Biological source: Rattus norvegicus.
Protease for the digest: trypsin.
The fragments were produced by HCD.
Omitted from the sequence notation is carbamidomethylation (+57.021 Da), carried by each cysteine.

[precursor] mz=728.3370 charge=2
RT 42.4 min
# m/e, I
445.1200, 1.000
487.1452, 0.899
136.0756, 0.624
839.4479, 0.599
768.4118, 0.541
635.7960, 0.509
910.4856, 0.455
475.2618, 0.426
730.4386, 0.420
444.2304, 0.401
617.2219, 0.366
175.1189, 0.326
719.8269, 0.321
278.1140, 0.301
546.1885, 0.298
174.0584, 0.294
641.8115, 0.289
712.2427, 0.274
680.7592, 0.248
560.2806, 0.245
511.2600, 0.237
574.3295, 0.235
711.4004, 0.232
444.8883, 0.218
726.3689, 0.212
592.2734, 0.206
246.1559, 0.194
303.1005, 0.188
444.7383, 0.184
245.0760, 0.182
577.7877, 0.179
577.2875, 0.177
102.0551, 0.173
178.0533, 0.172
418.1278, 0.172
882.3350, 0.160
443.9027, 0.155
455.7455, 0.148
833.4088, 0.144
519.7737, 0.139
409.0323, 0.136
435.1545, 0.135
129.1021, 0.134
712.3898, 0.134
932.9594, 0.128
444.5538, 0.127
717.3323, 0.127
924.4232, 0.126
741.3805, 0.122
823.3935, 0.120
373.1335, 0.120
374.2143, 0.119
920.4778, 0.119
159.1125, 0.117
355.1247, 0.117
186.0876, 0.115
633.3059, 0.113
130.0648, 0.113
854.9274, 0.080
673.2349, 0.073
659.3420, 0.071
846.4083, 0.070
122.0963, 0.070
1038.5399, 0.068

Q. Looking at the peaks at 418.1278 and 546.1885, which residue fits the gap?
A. The gap equals 128.0607 and corresponds to glutamine (Q), which has a residue mass of 128.0586.

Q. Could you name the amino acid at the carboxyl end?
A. Arginine (R).

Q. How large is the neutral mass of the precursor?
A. Computed: 1454.659 Da. Method: (m/z − 1.00728) × 2.

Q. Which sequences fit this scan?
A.
1. [+42.0106]-MEDQAAGHVTQAR (confidence 0.99)

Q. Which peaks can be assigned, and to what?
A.
imm E: 102.0551
b1: 174.0584
y1: 175.1189
ED internal: 245.0760
y2: 246.1559
b2: 303.1005
EDQ-H2O internal: 355.1247
EDQ internal: 373.1335
y3: 374.2143
b3: 418.1278
y9++: 455.7455
y4: 475.2618
y10-NH3++: 511.2600
y10++: 519.7737
b4: 546.1885
y5: 574.3295
y11++: 577.2875
y11++ iso1: 577.7877
b5: 617.2219
y12++: 641.8115
parent-NH3++: 719.8269
y7: 768.4118
y8: 839.4479
b8: 882.3350
y9: 910.4856
y10: 1038.5399

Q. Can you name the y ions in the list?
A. y1, y2, y3, y4, y5, y7, y8, y9, y10, y11 and y12.